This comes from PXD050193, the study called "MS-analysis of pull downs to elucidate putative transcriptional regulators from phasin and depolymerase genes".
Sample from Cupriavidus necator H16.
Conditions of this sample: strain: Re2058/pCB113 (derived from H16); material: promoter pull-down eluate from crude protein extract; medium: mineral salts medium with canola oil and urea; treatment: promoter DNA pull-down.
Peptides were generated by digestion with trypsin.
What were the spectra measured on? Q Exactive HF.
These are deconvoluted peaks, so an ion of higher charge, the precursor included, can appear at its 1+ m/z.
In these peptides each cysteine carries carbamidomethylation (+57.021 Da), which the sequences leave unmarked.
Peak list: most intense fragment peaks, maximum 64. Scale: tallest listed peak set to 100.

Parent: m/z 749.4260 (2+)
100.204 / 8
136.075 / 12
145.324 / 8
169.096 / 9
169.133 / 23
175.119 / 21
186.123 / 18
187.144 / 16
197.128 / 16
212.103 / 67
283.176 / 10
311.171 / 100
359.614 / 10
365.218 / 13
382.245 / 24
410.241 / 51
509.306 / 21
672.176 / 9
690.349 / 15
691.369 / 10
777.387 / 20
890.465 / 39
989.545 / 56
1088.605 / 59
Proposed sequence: VPNVVVLSPAFAER
Posterior probability: 99%
Close rivals: none in contention
Modifications: none
Monoisotopic mass: 1496.8351 Da
Precursor error: +1.6 ppm
Bond coverage: 8 of 13
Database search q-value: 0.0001
From protein: Probable extra-cytoplasmic solute receptor (H16_A1646, Q0KB43)
Location: 126-139
Species: Cupriavidus necator
Neutral mass: 1496.837 Da
Order not shown by the fragments: V1-P2, P9-E13
Annotated peaks: {"311.171": "b3", "212.103": "internal PN", "1088.605": "y10", "989.545": "y9", "410.241": "b4", "890.465": "y8", "382.245": "a4", "169.133": "a2", "509.306": "b5", "175.119": "y1", "777.387": "y7", "197.128": "b2", "690.349": "y6", "283.176": "a3", "691.369": "y13-NH3^2", "169.096": "internal PA"}